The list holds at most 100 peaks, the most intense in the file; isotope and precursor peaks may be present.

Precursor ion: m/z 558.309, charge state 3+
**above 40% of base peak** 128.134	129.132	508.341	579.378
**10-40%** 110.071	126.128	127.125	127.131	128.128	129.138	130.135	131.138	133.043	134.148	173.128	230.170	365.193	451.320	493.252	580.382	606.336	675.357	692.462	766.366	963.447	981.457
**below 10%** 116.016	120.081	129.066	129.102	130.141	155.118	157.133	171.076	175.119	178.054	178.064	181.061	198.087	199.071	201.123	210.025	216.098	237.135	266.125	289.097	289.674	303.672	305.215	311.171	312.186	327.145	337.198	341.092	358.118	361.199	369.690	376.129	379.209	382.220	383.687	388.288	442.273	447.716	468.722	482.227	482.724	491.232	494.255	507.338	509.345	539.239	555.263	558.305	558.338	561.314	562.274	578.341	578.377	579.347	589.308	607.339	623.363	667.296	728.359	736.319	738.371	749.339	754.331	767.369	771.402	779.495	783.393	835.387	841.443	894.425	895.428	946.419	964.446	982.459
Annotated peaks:
110.07	Imm-H
126.13	reporter ion
127.13	reporter ion
127.13	reporter ion
128.13	reporter ion
128.13	reporter ion
129.07	internal-AG
129.13	reporter ion
129.14	reporter ion
130.14	reporter ion
130.14	reporter ion
131.14	reporter ion
133.04	Imm-C(cam)
134.15	reporter ion
173.13	internal-SL-CO
198.09	internal-QS-H2O
201.12	internal-SL
216.10	internal-QS
237.14	internal-VH
266.13	internal-HQ
289.10	internal-C(cam)Q
303.67	b6++
305.22	cleaved tag
337.20	a4
358.12	internal-C(cam)QS-H2O
365.19	b4
376.13	internal-C(cam)QS
379.21	internal-HQL
383.69	b7++
447.72	b8++
451.32	y1
482.23	b9-H2O++
482.72	b9-H2O++ iso1
491.23	b9++
493.25	b5
494.26	b5 iso1
508.34	y2
509.35	y2 iso1
539.24	internal-HQLC(cam)
558.31	precursor+++
578.34	a6
579.35	a6 iso1
579.38	y3
580.38	y3 iso1
589.31	b6-NH3
606.34	b6
607.34	b6 iso1
692.46	y4
738.37	a7
749.34	b7-NH3
766.37	b7
767.37	b7 iso1
779.50	y5
894.43	b8
895.43	b8 iso1
963.45	b9-H2O
964.45	b9-H2O iso1
981.46	b9
982.46	b9 iso1
Match: GAVHQLC(cam)QSLAGK(tmtpro)
Reliability: confident, 99%
Modified residues: carbamidomethylation on C7 and a TMTpro tag on K13
Formula: C65[13C]7H122N20[15N]2O21S
Calculated monoisotopic mass: 1671.9051 Da
Backbone bonds with an ion: 9 of 12
From protein: Dihydropteridine reductase (Qdpr, Q8BVI4)
Protein's organism: Mus musculus

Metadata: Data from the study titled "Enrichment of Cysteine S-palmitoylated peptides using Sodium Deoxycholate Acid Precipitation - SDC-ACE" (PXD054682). Organisms in this study: Acyrthosiphon pisum and Mus musculus. Sample conditions: material: tissue membrane protein fraction (pooled TMT mix of six tissues); tmt channels: kidney, heart, brain, liver, brown adipose tissue, white adipose tissue (2 replicates each), tissue mixture; extract: SDC-ACE enriched de-palmitoylated peptides; method: TMTpro labelling, high pH RP fractionation, Orbitrap Exploris 480, HCD; fraction: high pH fraction 05. Digestion: trypsin. Ions fragmented via HCD.